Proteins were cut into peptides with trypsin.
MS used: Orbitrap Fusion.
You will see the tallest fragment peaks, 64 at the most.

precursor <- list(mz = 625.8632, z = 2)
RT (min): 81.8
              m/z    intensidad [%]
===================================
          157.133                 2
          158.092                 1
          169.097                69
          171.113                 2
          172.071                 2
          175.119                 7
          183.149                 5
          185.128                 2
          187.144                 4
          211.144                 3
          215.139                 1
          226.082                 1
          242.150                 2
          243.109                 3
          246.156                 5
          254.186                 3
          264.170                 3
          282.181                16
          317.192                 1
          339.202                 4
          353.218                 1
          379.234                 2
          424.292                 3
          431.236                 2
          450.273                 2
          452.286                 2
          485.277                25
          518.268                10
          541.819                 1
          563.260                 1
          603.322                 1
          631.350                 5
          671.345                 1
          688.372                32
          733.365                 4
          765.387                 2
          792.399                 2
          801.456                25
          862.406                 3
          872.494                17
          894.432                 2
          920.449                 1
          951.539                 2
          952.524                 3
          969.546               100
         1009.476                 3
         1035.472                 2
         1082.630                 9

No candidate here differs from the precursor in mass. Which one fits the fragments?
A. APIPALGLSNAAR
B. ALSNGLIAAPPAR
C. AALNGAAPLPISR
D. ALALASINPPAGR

A, APIPALGLSNAAR.

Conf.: very high, 99%
Assignments: 157.133: internal AL-CO; 158.092: y1-NH3; 169.097: b2; 171.113: internal LG; 175.119: y1; 183.149: internal PI-CO; 185.128: internal AL; 211.144: internal PI; 242.150: internal ALG; 246.156: y2; 254.186: a3; 264.170: b3-H2O; 282.181: b3; 317.192: y3; 339.202: internal PALG; 379.234: b4; 431.236: y4; 450.273: b5; 452.286: internal PALGL; 485.277: y10++; 518.268: y5; 541.819: y11++; 631.350: y6; 671.345: y7-NH3; 688.372: y7; 801.456: y8; 872.494: y9; 951.539: y10-H2O; 952.524: y10-NH3; 969.546: y10; 1082.630: y11